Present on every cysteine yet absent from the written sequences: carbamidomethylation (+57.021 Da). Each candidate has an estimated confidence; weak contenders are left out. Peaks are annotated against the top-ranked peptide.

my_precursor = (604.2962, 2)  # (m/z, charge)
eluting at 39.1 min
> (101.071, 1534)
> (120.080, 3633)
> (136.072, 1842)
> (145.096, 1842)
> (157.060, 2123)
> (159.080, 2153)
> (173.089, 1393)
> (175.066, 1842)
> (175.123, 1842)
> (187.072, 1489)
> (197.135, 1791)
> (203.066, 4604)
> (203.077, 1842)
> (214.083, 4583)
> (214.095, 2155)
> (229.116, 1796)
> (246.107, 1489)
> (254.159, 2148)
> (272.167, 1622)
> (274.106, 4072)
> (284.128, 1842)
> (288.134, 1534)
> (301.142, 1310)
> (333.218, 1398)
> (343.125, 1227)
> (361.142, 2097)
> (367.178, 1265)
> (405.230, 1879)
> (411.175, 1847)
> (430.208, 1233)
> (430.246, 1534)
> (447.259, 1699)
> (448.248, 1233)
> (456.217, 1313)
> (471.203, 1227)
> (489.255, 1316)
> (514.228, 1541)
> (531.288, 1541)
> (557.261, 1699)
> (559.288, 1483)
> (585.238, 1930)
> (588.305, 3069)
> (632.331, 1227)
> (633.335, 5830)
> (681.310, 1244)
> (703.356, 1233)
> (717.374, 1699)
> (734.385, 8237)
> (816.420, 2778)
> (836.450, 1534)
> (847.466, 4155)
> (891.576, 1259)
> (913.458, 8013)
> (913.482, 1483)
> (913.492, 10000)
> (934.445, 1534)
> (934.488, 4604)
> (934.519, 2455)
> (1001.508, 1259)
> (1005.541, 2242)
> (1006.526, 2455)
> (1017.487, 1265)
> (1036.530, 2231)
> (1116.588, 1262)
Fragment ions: y_3 +SVK (333.218), y_4 +N (447.259), y_5 +W (633.335), y_6 +T (734.385), y_7 +L (847.466), y_8 +S (934.488), y_9 +A (1005.541), b_2 +SD (203.066), b_3 +A (274.106), b_4 +S (361.142), b_4-H2O (343.125), b_5-H2O (456.217), b_6-H2O (557.261), a_3 (246.107)
Rank 1: SDASLTWNSVK
How sure: near certain, 99%
Mods: none
Chemical formula: C52H82N14O19
Precursor neutral mass: 1206.578 Da
Residues whose order the peaks leave open: S1-D2, S9-K11

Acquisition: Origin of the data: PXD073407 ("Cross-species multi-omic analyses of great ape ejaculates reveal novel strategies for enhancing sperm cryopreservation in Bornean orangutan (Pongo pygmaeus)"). Species in the dataset: Pan troglodytes and Pongo pygmaeus. The protease used was trypsin. The instrument in this experiment was Orbitrap Fusion.